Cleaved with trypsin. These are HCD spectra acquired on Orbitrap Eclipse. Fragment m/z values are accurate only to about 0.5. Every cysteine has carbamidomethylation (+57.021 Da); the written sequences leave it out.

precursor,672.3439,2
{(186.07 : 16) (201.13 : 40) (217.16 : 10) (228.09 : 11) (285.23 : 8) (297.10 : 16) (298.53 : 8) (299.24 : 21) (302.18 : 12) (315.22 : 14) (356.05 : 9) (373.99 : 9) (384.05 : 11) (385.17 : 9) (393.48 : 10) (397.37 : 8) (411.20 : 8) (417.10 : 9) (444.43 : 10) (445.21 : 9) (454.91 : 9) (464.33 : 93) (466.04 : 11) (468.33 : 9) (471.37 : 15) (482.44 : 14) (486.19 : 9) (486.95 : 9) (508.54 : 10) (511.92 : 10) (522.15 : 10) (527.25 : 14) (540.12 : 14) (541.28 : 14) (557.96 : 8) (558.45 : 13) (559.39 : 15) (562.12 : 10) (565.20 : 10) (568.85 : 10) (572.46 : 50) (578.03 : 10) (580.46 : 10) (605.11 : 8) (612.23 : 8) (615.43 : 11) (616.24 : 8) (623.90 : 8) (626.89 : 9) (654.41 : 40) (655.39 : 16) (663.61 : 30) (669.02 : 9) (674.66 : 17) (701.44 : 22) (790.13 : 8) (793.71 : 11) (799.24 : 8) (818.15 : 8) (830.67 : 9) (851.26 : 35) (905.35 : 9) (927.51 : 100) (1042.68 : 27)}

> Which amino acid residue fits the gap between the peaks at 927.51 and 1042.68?
It works out to 115.17, which fits aspartate (D) (residue mass 115.03).

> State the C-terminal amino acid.
Lysine (K)

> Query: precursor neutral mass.
1342.673 Da, found by subtracting 1.00728 from the m/z and multiplying the difference by 2.

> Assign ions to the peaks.
471.37	y4
701.44	y6 +ET
927.51	y8 +PE
464.33	y8++
1042.68	y9 +D
201.13	b2 +TV
302.18	b3 +T
417.10	b4 +D
285.23	y2-H2O or b3-NH3
572.46	y5 or y10++
663.61	precursor-H2O++

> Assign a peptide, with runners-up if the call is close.
TVTDPEETPARK, 99%